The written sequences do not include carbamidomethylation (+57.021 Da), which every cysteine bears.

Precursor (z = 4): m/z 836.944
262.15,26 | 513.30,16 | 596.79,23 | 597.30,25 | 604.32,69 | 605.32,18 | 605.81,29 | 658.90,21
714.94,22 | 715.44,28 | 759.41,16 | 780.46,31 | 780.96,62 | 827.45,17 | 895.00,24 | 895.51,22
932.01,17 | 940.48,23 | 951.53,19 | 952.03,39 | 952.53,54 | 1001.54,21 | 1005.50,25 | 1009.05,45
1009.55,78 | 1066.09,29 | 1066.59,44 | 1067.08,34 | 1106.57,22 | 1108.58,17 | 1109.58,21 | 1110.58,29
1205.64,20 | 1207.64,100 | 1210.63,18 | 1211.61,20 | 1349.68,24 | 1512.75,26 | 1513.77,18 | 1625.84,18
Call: LSAAGIPQVTVVHGSSTAGGAYLPGLSDYVVMVK 60%
Measured neutral mass: 3343.747 Da
Ion assignments:
262.15,26 [?] | 513.30,16 [b6] | 596.79,23 [?] | 597.30,25 [?] | 604.32,69 [y11^2] | 605.32,18 [?] | 605.81,29 [?] | 658.90,21 [?]
714.94,22 [?] | 715.44,28 [?] | 759.41,16 [?] | 780.46,31 [?] | 780.96,62 [?] | 827.45,17 [?] | 895.00,24 [?] | 895.51,22 [?]
932.01,17 [?] | 940.48,23 [y8] | 951.53,19 [?] | 952.03,39 [?] | 952.53,54 [?] | 1001.54,21 [y30^3] | 1005.50,25 [?] | 1009.05,45 [?]
1009.55,78 [?] | 1066.09,29 [?] | 1066.59,44 [?] | 1067.08,34 [?] | 1106.57,22 [?] | 1108.58,17 [?] | 1109.58,21 [b24-NH3^2] | 1110.58,29 [y10]
1205.64,20 [?] | 1207.64,100 [y11] | 1210.63,18 [?] | 1211.61,20 [?] | 1349.68,24 [?] | 1512.75,26 [?] | 1513.77,18 [?] | 1625.84,18 [?]

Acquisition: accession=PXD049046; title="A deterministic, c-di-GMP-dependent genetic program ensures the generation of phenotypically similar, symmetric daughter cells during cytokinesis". The sample was taken from Myxococcus xanthus. The sample: material: cells; treatment: biotin 100 µM and cephalexin 35 µg/ml; time: 4 h; medium: 1% CTT liquid medium; extract: streptavidin enrichment of biotinylated proteins, on-bead tryptic digest. The protein sample was treated with trypsin for digestion. Fragmentation was carried out by HCD, with Orbitrap Exploris 480 as the instrument.